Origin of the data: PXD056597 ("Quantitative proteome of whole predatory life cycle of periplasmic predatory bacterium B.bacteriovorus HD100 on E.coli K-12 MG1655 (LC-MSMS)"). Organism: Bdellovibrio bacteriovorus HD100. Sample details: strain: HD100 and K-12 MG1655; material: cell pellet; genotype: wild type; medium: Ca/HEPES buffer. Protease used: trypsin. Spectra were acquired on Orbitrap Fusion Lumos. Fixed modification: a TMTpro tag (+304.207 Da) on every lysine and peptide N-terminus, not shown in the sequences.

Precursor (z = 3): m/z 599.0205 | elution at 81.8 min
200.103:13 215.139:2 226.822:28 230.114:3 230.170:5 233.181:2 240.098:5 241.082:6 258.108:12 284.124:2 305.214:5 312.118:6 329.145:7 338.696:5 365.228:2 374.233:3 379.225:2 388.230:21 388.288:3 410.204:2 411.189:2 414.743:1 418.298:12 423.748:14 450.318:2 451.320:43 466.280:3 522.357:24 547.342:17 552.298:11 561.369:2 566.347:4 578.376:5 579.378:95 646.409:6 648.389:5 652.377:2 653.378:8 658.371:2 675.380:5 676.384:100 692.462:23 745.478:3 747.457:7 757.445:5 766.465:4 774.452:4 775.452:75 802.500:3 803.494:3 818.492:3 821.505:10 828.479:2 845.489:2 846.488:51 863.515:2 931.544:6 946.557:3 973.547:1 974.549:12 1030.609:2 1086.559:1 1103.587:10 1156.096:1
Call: LEEVAQELGAK [0.99]
PTMs: only the fixed ones
Molecular formula: C67[13C]14H137N15[15N]4O25
Interpreted peaks: {"y1": 451.320, "y2": 522.357, "y3": 579.378, "y4": 692.462, "y5": 821.505, "b1": 418.298, "b2": 547.342, "b3": 676.384, "b4": 775.452, "b5": 846.488, "b6": 974.549, "b7": 1103.587, "y3-H2O": 561.369, "y5-H2O": 803.494, "y6-H2O^2": 466.280, "b3-H2O": 658.371, "b4-H2O": 757.445, "b5-H2O": 828.479, "b7-NH3": 1086.559, "a3": 648.389, "a4": 747.457, "a5": 818.492, "a6": 946.557, "int(AQ)": 200.103, "int(QE-CO)": 230.114, "int(QE-H2O)": 240.098, "int(QE)": 258.108, "int(AQE)": 329.145, "tag ion": 305.214}